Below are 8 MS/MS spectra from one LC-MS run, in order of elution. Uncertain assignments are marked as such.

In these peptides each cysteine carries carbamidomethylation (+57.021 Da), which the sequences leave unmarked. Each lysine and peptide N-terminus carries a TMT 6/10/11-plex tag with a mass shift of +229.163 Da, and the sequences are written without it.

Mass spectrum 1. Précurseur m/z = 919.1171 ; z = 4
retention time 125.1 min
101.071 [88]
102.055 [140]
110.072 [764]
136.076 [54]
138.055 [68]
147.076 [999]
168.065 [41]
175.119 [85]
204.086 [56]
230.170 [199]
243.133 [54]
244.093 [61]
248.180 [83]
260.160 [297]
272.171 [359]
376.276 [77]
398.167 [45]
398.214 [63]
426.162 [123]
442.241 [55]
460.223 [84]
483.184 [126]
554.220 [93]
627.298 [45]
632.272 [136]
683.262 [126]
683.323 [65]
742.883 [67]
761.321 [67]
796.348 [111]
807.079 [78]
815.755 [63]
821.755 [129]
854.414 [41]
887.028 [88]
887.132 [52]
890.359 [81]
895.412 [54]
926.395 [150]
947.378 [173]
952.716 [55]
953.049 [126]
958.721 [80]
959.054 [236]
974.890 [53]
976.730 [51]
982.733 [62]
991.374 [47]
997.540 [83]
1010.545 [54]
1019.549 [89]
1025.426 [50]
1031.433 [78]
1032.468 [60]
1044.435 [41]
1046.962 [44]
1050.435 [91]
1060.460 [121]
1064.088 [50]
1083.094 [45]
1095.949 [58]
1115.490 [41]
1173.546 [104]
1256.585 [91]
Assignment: DDGDEEGLLTHS(+79.97)EEELEHS(+79.97)QDTDAEDGALQ
Match confidence: 0.20
Runners-up: DDGDEEGLLT(+79.97)HS(+79.97)EEELEHSQDTDAEDGALQ (0.20); DDGDEEGLLT(+79.97)HSEEELEHS(+79.97)QDTDAEDGALQ (0.15); DDGDEEGLLTHS(+79.97)EEELEHSQDT(+79.97)DAEDGALQ (0.10); something else (0.35)
Localization is not certain.
Measured neutral mass: 3672.439 Da
Fragment assignments for the first candidate: immonium Q (101.071); immonium E (102.055); immonium H (110.072); y(1) (147.076); cleaved tag (230.170); y(2)-NH3 (243.133); QD internal (244.093); y(2) (260.160); b(2) (460.223); b(4) (632.272); b(5) (761.321); b(6) (890.359); b(7) (947.378); a(8) (1032.468); b(8) (1060.460); b(9) (1173.546); b(10)-H2O (1256.585)

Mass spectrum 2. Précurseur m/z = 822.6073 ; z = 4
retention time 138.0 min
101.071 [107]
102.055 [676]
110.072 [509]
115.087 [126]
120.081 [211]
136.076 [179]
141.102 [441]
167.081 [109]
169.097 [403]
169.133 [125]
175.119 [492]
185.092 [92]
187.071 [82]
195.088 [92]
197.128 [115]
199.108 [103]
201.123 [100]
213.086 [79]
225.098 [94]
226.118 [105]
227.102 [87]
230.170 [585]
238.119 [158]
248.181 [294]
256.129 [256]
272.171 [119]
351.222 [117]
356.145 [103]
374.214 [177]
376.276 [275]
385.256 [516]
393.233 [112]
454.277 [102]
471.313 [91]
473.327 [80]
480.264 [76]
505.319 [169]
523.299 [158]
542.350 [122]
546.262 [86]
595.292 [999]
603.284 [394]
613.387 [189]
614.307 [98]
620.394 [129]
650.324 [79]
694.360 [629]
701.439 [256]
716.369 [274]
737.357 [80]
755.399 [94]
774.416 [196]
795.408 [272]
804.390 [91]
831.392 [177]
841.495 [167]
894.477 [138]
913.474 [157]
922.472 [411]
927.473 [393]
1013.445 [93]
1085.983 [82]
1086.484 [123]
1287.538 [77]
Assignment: YSDVEVPASVTGHSFASDGDS(+79.97)GTCS(+79.97)PLR
Match confidence: 0.40
Runners-up: YSDVEVPASVTGHSFASDGDSGT(+79.97)CS(+79.97)PLR (0.15); YSDVEVPASVTGHSFAS(+79.97)DGDSGTCS(+79.97)PLR (0.15); YSDVEVPAS(+79.97)VTGHSFASDGDSGTCS(+79.97)PLR (0.10); something else (0.20)
Localization is not certain.
Measured neutral mass: 3286.400 Da
Fragment assignments for the first candidate: immonium E (102.055); immonium H (110.072); immonium F (120.081); immonium Y (136.076); y(1) (175.119); cleaved tag (230.170); PAS-H2O internal (238.119); PAS internal (256.129); y(3) (385.256); b(1) (393.233); y(4)-H3PO4 (454.277); b(2) (480.264); b(3) (595.292); y(5)-H3PO4 (614.307); b(4) (694.360); a(6) (894.477); b(6) (922.472)

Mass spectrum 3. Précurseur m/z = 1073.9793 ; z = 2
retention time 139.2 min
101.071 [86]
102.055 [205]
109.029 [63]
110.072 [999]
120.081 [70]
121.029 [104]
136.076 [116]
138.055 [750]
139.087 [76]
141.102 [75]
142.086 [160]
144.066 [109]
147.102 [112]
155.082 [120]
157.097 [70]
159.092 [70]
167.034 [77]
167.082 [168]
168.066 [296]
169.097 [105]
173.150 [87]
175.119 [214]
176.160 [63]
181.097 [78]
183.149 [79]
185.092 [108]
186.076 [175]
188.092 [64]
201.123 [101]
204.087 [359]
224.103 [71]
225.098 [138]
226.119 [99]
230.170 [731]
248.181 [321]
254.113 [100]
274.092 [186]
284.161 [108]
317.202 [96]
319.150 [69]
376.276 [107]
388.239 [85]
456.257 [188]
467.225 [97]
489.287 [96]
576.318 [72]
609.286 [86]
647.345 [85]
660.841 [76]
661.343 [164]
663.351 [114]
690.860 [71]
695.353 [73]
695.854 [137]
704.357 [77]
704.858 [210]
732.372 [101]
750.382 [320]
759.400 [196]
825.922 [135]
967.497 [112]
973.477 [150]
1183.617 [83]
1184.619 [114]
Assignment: SATSSSPGS(+79.97)PIHSLETS(+79.97)L
Match confidence: 0.60
Runners-up: SATSSSPGS(+79.97)PIHSLET(+79.97)SL (0.30)
Localization is not certain.
Measured neutral mass: 2145.944 Da
Fragment assignments for the first candidate: immonium E (102.055); immonium H (110.072); y(2)-H3PO4 (201.123); cleaved tag (230.170); b(1) (317.202); b(2) (388.239); HSLE internal (467.225); b(3) (489.287); b(4) (576.318); b(12)-H3PO4²⁺ (660.841); b(5) (663.351); b(13)-H3PO4²⁺ (704.357); b(6)-H2O (732.372); b(6) (750.382); b(9)-H3PO4 (973.477); b(11)-H3PO4 (1183.617); b(11)-H3PO4 M+1 (1184.619)

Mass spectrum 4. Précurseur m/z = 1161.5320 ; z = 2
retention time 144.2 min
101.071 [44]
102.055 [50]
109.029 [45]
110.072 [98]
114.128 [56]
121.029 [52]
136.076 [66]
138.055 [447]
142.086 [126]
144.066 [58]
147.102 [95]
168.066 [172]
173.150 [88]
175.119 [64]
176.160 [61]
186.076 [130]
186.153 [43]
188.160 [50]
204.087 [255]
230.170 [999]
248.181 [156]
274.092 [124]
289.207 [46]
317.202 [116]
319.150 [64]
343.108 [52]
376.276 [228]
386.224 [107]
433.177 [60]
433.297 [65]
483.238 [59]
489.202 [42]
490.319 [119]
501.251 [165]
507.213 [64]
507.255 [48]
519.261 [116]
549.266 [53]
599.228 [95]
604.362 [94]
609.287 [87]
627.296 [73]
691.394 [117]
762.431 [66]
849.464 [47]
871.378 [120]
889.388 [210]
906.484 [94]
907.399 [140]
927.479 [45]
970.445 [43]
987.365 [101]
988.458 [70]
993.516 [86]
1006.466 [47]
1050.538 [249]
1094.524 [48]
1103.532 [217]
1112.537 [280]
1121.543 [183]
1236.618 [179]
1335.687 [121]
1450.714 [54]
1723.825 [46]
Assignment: SS(+79.97)DSWDVWGSGSASNNK
Match confidence: 0.85
Runners-up: SSDS(+79.97)WDVWGSGSASNNK (0.05); S(+79.97)SDSWDVWGSGSASNNK (0.05)
Localization is not certain.
Backbone bonds with an ion: 14 of 16
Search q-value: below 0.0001
Protein's organism: Mus musculus
Measured neutral mass: 2321.049 Da
Fragment assignments for the first candidate: cleaved tag (230.170); a(1) (289.207); b(1) (317.202); y(1) (376.276); b(2)-H3PO4 (386.224); y(2) (490.319); b(3)-H3PO4 (501.251); b(3) (599.228); y(3) (604.362); y(4) (691.394); y(5) (762.431); y(6) (849.464); b(6)-H3PO4 (889.388); y(7) (906.484); b(6) (987.365); b(7)-H3PO4 (988.458); y(8) (993.516); y(9) (1050.538); p-H3PO4²⁺ (1112.537); y(10) (1236.618); y(11) (1335.687); y(12) (1450.714); y(14) (1723.825)

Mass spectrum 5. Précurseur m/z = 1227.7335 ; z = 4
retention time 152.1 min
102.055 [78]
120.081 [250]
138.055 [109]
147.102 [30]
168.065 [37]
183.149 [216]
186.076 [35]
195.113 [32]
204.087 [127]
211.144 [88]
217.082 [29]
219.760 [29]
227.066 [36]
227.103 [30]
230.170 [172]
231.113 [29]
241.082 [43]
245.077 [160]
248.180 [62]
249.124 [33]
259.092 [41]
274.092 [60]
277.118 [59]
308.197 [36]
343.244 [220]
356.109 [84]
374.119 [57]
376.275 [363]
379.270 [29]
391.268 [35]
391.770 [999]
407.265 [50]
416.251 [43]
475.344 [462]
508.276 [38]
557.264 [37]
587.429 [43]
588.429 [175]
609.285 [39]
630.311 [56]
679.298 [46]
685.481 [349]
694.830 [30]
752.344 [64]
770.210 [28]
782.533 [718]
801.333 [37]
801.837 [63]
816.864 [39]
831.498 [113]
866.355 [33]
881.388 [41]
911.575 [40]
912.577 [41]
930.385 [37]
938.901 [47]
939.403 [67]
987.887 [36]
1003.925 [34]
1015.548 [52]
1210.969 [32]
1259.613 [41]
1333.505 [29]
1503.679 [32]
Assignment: KEDS(+79.97)DEDEDEEDEDDS(+79.97)DEDEDDEEEDEFEPPIVK
Match confidence: 0.90
Backbone bonds with an ion: 13 of 33
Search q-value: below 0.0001
Protein's organism: Mus musculus
Measured neutral mass: 4906.905 Da
Fragment assignments: immonium E (102.055); immonium F (120.081); PI-CO internal (183.149); PP internal (195.113); PI internal (211.144); ED-CO internal (217.082); ED-H2O internal (227.066); EP internal (227.103); cleaved tag (230.170); EE-H2O internal (241.082); ED internal (245.077); EF-CO internal (249.124); EE internal (259.092); EF internal (277.118); PPI internal (308.197); y(4)²⁺ (343.244); EDE-H2O internal (356.109); EDE internal (374.119); y(1) (376.275); y(5)²⁺ (391.770); PPIV internal (407.265); b(3)²⁺ (416.251); y(2) (475.344); b(5)-H3PO4²⁺ (508.276); b(5)²⁺ (557.264); b(1) (587.429); y(3) (588.429); b(7)-H3PO4²⁺ (630.311); b(7)²⁺ (679.298); y(4) (685.481); b(8)-H3PO4²⁺ (694.830); b(9)-H3PO4²⁺ (752.344); y(5) (782.533); b(9)²⁺ (801.333); b(9)²⁺ M+1 (801.837); b(10)-H3PO4²⁺ (816.864); b(3) (831.498); b(11)-H3PO4²⁺ (881.388); y(6) (911.575); y(6) M+1 (912.577); b(11)²⁺ (930.385); b(12)-H3PO4²⁺ (938.901); b(12)-H3PO4²⁺ M+1 (939.403); b(12)²⁺ (987.887); b(5)-H3PO4 (1015.548); b(7)-H3PO4 (1259.613); b(9)-H3PO4 (1503.679)

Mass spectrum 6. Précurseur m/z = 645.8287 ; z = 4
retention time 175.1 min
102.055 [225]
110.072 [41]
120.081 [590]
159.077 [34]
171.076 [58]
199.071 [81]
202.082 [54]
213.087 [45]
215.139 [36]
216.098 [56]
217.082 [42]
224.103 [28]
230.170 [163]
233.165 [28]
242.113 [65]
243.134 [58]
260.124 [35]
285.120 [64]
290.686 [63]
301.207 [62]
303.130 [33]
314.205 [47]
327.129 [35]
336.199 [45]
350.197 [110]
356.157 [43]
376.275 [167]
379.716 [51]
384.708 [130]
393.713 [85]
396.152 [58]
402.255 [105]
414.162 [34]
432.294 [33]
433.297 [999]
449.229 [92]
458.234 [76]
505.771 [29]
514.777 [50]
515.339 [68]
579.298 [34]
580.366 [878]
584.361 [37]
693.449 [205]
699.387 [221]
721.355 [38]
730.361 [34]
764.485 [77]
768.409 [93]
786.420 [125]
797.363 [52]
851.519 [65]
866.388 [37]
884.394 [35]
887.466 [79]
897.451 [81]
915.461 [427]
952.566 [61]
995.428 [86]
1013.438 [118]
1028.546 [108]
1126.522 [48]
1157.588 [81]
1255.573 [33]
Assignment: ATLS(+79.97)DSEIETNSATSAIFGK
Match confidence: 0.99
Backbone bonds with an ion: 15 of 19
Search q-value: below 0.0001
Protein's organism: Mus musculus
Measured neutral mass: 2579.286 Da
Fragment assignments: immonium E (102.055); immonium F (120.081); SA internal (159.077); SE-H2O internal (199.071); NS internal (202.082); TL internal (215.139); TN internal (216.098); SE internal (217.082); cleaved tag (230.170); SAT-H2O internal (242.113); EI internal (243.134); SAT internal (260.124); TNS-H2O internal (285.120); y(3)²⁺ (290.686); b(1) (301.207); TNS internal (303.130); y(1) (376.275); b(2) (402.255); y(2) (433.297); b(3) (515.339); y(3) (580.366); b(4)-H3PO4 (584.361); y(4) (693.449); b(5)-H3PO4 (699.387); y(5) (764.485); b(6)-H3PO4 (786.420); b(5) (797.363); y(6) (851.519); b(6)-H2O (866.388); b(6) (884.394); b(7)-H3PO4 (915.461); y(7) (952.566); b(7)-H2O (995.428); b(7) (1013.438); b(8)-H3PO4 (1028.546); b(8) (1126.522); b(9)-H3PO4 (1157.588); b(9) (1255.573)

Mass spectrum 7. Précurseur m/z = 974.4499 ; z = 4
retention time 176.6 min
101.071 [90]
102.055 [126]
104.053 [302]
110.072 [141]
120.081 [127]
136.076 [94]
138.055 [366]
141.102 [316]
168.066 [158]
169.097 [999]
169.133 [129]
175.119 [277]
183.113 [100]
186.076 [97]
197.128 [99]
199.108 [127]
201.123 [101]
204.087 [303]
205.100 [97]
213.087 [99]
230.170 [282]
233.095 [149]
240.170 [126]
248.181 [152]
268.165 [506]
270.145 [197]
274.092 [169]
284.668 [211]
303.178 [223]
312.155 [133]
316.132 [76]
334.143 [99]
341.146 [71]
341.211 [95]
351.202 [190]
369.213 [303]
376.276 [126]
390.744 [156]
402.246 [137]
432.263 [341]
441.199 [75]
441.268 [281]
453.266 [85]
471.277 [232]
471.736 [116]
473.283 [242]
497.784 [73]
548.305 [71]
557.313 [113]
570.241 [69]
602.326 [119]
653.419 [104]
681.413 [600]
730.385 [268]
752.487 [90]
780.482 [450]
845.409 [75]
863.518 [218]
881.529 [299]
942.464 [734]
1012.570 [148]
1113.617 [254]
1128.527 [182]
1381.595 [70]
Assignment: GPSPLVTMTPAVPAVT(+79.97)PVDEES(+79.97)SDGEPDQEAVQR
Match confidence: 0.35
Runners-up: GPSPLVTMTPAVPAVT(+79.97)PVDEESS(+79.97)DGEPDQEAVQR (0.30); GPSPLVTMTPAVPAVTPVDEES(+79.97)S(+79.97)DGEPDQEAVQR (0.15); something else (0.20)
Localization is not certain.
Protein's organism: Mus musculus
Measured neutral mass: 3893.770 Da
Fragment assignments for the first candidate: immonium Q (101.071); immonium E (102.055); immonium M (104.053); y(1) (175.119); cleaved tag (230.170); PAV internal (268.165); TPA internal (270.145); y(2) (303.178); PVD internal (312.155); TMT-H2O internal (316.132); TMT internal (334.143); PDQ internal (341.146); TPAV internal (369.213); y(3) (402.246); PVDE internal (441.199); b(3)-H2O (453.266); b(3) (471.277); y(8)²⁺ (471.736); y(4) (473.283); PVDEE internal (570.241); y(5) (602.326); a(5) (653.419); b(5) (681.413); y(6) (730.385); a(6) (752.487); b(6) (780.482); y(7) (845.409); b(7)-H2O (863.518); b(7) (881.529); y(8) (942.464); b(8) (1012.570); b(9) (1113.617); y(10) (1128.527)

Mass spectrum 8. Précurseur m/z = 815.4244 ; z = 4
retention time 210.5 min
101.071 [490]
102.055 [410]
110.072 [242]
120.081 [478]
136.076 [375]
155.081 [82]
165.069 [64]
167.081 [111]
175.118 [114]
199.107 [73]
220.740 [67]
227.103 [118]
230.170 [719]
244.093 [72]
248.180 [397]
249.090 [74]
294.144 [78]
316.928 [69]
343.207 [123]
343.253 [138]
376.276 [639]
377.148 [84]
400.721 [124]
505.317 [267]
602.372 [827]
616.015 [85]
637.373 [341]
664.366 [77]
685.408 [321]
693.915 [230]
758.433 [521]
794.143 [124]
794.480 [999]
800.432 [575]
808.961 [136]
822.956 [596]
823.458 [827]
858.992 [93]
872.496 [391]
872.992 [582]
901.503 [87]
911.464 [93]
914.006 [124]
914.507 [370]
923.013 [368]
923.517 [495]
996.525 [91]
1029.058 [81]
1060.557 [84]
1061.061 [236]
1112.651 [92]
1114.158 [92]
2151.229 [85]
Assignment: ITELDKDLEEVTM(+15.99)QLQDT(+79.97)PEK
Match confidence: 0.99
Backbone bonds with an ion: 12 of 20
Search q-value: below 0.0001
Protein's organism: Mus musculus
Measured neutral mass: 3257.668 Da
Fragment assignments: immonium Q (101.071); immonium E (102.055); PE-CO internal (199.107); PE internal (227.103); cleaved tag (230.170); QD internal (244.093); TM(+15.99) internal (249.090); y(4)-H3PO4²⁺ (343.207); b(1) (343.253); y(1) (376.276); TM(+15.99)Q internal (377.148); y(5)-H3PO4²⁺ (400.721); y(2) (505.317); y(3) (602.372); b(7)²⁺ (637.373); y(4)-H3PO4 (685.408); b(8)²⁺ (693.915); b(9)²⁺ (758.433); y(5)-H3PO4 (800.432); b(10)²⁺ (822.956); b(10)²⁺ M+1 (823.458); b(11)²⁺ (872.496); b(11)²⁺ M+1 (872.992); b(12)-H2O²⁺ (914.006); b(12)-NH3²⁺ (914.507); b(12)²⁺ (923.013); b(12)²⁺ M+1 (923.517); b(13)²⁺ (996.525); b(14)²⁺ (1060.557)

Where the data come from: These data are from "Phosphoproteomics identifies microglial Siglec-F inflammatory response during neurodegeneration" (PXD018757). Material from Mus musculus was analysed. Sample conditions: method: TMT labelled, phosphopeptide enrichment, LC-MS/MS. enzyme=trypsin. MS2 fragmentation method: HCD.